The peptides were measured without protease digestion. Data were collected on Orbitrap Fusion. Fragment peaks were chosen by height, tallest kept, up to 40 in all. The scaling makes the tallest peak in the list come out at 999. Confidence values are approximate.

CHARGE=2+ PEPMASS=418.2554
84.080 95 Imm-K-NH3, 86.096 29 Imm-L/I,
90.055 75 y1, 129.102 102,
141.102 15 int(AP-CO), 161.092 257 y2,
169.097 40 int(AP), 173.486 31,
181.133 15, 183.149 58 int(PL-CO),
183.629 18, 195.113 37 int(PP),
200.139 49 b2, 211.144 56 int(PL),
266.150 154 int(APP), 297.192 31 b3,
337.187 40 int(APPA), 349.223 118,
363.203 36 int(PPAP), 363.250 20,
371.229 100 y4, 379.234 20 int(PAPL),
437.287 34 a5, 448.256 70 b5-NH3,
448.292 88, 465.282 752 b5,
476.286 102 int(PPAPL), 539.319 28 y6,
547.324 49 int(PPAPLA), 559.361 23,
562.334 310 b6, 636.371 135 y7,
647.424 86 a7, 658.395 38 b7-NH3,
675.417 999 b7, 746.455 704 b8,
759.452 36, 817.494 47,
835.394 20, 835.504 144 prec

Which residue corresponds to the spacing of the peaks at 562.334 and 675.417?
It works out to 113.083, which fits leucine or isoleucine (L/I) (residue mass 113.084).

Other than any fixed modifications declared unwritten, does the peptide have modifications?
The answer is no.

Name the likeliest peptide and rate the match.
KAPPAPLAA (confidence 99%)

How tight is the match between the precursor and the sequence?
The expected m/z is 418.2554, making the error -0.1 ppm.

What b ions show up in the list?
b2, b3, b5, b6, b7 and b8.